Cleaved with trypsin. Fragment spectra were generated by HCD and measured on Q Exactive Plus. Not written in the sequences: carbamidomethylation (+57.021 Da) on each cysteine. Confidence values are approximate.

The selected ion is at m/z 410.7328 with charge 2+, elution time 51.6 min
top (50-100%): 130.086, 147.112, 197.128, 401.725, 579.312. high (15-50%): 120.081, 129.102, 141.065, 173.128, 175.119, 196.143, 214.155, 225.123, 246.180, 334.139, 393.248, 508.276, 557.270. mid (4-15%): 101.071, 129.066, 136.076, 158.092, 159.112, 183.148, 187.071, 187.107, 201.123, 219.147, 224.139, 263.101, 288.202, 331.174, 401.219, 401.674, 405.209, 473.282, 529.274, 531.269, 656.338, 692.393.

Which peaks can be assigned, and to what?
147.112 is y1+ | 579.312 is y5+ | 401.725 is p-H2O++ | 130.086 is y1-NH3+ | 129.102 is y1-H2O+ | 120.081 is imm F | 557.270 is b5-H2O+ | 393.248 is y3+ | 246.180 is y2+ | 508.276 is y4+ | 334.139 is int. ADF | 214.155 is a2+ | 225.123 is b2-NH3+ | 656.338 is b6-H2O+ | 263.101 is int. DF | 187.071 is int. AD | 224.139 is b2-H2O+ | 101.071 is a1+ | 692.393 is y6+

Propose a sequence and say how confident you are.
QLADFVK - high

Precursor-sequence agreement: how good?
theoretical_mz=410.7318; error=+2.4 ppm.

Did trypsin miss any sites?
Missed sites: 0.

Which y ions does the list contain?
y1, y2, y3, y4, y5 and y6.